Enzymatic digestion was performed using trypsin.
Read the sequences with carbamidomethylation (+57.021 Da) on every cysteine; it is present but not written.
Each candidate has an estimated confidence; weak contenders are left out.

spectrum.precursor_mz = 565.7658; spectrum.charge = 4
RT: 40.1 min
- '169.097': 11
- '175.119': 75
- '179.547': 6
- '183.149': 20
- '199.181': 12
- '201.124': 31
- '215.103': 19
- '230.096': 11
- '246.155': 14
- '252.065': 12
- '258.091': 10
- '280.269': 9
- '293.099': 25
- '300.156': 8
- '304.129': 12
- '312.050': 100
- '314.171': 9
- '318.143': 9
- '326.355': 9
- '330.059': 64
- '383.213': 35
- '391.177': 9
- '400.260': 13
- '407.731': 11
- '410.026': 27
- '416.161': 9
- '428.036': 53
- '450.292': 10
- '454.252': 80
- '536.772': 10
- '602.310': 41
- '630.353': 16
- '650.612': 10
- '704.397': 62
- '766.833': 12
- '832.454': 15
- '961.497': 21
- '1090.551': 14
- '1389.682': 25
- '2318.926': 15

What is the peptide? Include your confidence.
VDLDGNPCGELEEQHIAHAR 99%

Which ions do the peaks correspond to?
175.119 [y1]; 215.103 [b2]; 230.096 [int PC-28]; 246.155 [y2]; 258.091 [int PC]; 300.156 [int GEL]; 383.213 [y3]; 454.252 [y4]; 536.772 [y9-18^2]; 602.310 [y10^2]; 704.397 [y6]; 832.454 [y7]; 961.497 [y8]; 1090.551 [y9]; 1389.682 [y12]

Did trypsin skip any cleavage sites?
None present.

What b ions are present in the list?
b2.

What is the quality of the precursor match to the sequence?
The error is +0.1 ppm relative to the theoretical m/z of 565.7657.